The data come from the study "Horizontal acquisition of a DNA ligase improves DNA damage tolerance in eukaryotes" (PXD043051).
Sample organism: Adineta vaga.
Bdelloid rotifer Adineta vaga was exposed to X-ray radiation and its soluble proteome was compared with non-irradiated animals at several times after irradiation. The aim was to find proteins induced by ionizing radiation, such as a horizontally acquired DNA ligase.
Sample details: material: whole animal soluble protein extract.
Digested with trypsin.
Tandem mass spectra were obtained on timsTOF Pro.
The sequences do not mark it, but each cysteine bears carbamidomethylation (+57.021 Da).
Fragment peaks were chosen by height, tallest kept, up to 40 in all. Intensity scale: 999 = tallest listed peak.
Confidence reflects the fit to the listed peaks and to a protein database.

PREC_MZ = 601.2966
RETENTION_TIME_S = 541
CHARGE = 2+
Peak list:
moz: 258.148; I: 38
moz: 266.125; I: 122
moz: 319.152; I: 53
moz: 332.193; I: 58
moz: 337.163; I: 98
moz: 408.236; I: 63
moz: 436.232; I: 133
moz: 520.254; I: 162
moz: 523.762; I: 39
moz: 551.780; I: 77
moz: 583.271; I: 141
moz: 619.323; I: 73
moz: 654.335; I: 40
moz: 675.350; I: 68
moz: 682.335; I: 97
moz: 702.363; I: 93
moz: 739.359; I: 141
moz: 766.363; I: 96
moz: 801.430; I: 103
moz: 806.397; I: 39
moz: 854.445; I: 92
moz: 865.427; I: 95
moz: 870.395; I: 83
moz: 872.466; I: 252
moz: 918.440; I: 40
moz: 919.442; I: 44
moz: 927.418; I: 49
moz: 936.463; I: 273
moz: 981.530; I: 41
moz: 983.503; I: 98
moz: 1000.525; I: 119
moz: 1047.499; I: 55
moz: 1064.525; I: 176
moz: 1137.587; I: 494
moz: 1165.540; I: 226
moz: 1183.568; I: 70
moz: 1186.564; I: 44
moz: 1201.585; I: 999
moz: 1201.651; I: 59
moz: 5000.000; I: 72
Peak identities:
* 332.193 = y3 +GQK
* 520.254 = y5 +GM
* 619.323 = y6 +V
* 766.363 = y7 +M[+15.9949]
* 865.427 = y8 +V
* 936.463 = y9 +A
* 1064.525 = y10 +Q
* 266.125 = b2 +HQ
* 337.163 = b3 +A
* 436.232 = b4 +V
* 583.271 = b5 +M[+15.9949]
* 682.335 = b6 +V
* 739.359 = b7 +G
* 870.395 = b8 +M
* 927.418 = b9 +G
* 258.148 = y2-NH3
* 702.363 = y7-CH4SO
* 801.430 = y8-CH4SO
* 872.466 = y9-CH4SO
* 919.442 = y9-NH3
* 1000.525 = y10-CH4SO
* 1047.499 = y10-NH3
* 319.152 = b3-H2O
* 806.397 = b8-CH4SO
* 408.236 = a4
* 1201.585 = prec
Assignment: HQAVM[+15.9949]VGMGQK (confidence 0.99)
Molecular formula: C49H84N16O15S2
Theoretical neutral mass: 1200.5743 Da
Bonds covered: 9 of 10
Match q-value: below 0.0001
Measured neutral mass: 1200.579 Da
Order not shown by the fragments: Q10-K11